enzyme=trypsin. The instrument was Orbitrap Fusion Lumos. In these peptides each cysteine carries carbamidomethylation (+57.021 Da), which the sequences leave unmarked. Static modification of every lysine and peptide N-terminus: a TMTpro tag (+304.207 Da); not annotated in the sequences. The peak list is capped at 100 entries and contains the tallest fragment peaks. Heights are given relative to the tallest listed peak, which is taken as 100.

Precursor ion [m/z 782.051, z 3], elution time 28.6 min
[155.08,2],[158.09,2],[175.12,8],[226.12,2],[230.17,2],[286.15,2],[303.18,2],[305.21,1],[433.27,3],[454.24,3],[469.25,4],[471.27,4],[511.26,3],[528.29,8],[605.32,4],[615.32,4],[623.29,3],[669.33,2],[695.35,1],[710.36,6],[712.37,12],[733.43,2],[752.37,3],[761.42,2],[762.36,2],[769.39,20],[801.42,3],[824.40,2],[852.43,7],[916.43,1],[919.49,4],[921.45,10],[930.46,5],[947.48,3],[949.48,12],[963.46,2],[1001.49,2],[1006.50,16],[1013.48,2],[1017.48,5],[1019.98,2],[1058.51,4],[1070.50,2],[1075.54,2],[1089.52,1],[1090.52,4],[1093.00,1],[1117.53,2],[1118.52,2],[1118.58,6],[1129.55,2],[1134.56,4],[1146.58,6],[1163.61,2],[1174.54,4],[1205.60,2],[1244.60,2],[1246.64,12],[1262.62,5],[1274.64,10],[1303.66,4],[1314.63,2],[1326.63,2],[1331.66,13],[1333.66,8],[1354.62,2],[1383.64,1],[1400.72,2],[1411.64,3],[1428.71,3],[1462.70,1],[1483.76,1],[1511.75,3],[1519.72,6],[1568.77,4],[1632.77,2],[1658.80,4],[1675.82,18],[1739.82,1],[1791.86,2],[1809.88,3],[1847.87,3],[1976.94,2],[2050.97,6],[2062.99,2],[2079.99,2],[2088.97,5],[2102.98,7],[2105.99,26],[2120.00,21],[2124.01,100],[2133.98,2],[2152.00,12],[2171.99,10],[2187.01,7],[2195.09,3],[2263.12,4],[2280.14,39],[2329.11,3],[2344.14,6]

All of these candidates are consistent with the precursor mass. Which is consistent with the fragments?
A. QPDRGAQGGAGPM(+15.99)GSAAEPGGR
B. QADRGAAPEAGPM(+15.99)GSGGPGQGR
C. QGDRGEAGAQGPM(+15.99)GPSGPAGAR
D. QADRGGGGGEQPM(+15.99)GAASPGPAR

C

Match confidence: firm, 99%
Assignments:
m/z 158.09: y1-NH3
m/z 175.12: y1
m/z 226.12: internal-GPA
m/z 286.15: y3-NH3
m/z 303.18: y3
m/z 305.21: tag ion
m/z 433.27: b1
m/z 454.24: y5-NH3
m/z 471.27: y5
m/z 511.26: y6-NH3
m/z 528.29: y6
m/z 605.32: b3
m/z 615.32: y7
m/z 695.35: y8-NH3
m/z 712.37: y8
m/z 733.43: a4
m/z 752.37: y9-NH3
m/z 761.42: b4
m/z 769.39: y9
m/z 801.42: b5-NH3
m/z 852.43: y10-CH4SO
m/z 916.43: y10
m/z 919.49: a6
m/z 930.46: b6-NH3
m/z 947.48: b6
m/z 949.48: y11-CH4SO
m/z 1001.49: b7-NH3
m/z 1006.50: y12-CH4SO
m/z 1013.48: y11
m/z 1058.51: b8-NH3
m/z 1070.50: y12
m/z 1075.54: b8
m/z 1118.58: a9
m/z 1129.55: b9-NH3
m/z 1134.56: y13-CH4SO
m/z 1146.58: b9
m/z 1205.60: y14-CH4SO
m/z 1246.64: a10
m/z 1262.62: y15-CH4SO
m/z 1274.64: b10
m/z 1303.66: a11
m/z 1314.63: b11-NH3
m/z 1326.63: y15
m/z 1331.66: b11
m/z 1333.66: y16-CH4SO
m/z 1400.72: a12
m/z 1428.71: b12
m/z 1462.70: y17-CH4SO
m/z 1511.75: b13-CH4SO
m/z 1519.72: y18-CH4SO
m/z 1568.77: b14-CH4SO
m/z 1632.77: b14
m/z 1675.82: y19-CH4SO
m/z 1739.82: y19
m/z 1809.88: b17-CH4SO
m/z 1847.87: y21-CH4SO
m/z 2152.00: b21-H2O
m/z 2344.14: precursor